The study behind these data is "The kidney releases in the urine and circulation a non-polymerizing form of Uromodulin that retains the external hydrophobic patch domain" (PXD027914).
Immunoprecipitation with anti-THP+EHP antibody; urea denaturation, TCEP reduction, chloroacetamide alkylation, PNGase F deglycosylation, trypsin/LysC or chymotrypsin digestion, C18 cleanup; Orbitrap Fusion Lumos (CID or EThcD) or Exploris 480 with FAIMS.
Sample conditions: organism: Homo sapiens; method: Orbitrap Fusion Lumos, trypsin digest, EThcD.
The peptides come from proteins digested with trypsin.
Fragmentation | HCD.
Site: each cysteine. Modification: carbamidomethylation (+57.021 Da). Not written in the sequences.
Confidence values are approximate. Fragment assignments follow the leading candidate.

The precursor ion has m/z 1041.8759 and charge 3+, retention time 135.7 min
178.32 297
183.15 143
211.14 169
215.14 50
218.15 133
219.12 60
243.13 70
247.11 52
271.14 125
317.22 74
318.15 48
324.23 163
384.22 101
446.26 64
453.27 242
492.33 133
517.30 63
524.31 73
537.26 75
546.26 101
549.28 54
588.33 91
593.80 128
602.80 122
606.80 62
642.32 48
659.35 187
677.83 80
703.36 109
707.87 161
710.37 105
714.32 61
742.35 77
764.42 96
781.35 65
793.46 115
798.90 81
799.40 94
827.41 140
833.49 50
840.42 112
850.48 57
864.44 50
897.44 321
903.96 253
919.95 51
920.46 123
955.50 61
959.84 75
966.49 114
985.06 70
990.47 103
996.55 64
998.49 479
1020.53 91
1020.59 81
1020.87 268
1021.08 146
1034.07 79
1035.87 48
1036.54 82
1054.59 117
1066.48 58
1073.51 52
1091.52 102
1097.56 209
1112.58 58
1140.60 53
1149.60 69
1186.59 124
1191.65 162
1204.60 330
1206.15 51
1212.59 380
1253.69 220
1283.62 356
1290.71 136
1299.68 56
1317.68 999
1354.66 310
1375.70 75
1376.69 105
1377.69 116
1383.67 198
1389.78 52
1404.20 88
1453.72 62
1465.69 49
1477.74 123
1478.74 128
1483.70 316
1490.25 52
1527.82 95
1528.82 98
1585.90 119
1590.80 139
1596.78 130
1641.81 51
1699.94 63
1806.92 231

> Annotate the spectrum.
ion	m/z
y2 +AK	218.15
y3 +V	317.22
y4 +E	446.26
y5 +A	517.30
y6 +A	588.33
y7 +D	703.36
y8 +H	840.42
y9 +G	897.44
y10 +T	998.49
y11 +V	1097.56
y11 2+	549.28
y12 +D	1212.59
y12 2+	606.80
y13 +A	1283.62
y13 2+	642.32
y14 +A	1354.66
y14 2+	677.83
y15 +E	1483.70
y15 2+	742.35
y16 +I	1596.78
y16 2+	798.90
y18 +PI	1806.92
y18 2+	903.96
y28 3+	959.84
b2 +M[+15.9949]V	247.11
b3 +A	318.15
b7	714.32
b8 +L	827.41
b9 +Y	990.47
b10 +T	1091.52
b10 2+	546.26
b11 +L	1204.60
b11 2+	602.80
b12 +L	1317.68
b12 2+	659.35
b13 2+ +P	707.87
b14 +I	1527.82
b14 2+	764.42
b27 2+	1404.20
b28 2+ +V	1453.72
y15-H2O	1465.69
b10-H2O	1073.51
b10-H2O 2+	537.26
b11-CH4SO	1140.60
b11-H2O	1186.59
b11-H2O 2+	593.80
b12-CH4SO	1253.69
b12-H2O	1299.68
a2	219.12
precursor-CH4SO 3+	1020.53
precursor-H2O 3+	1035.87
internal LP-CO	183.15
internal LP	211.14
internal TL	215.14
internal IE	243.13
internal LLP	324.23
internal PIIE	453.27
internal PIIEA	524.31
y16 2+ M+1	799.40
precursor-CH4SO 3+ M+1	1020.87
b14 M+1	1528.82

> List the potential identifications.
{"M[+15.9949]VAGTTHLYTLLPIIEAADVTGHDAAEVAK": "99%"}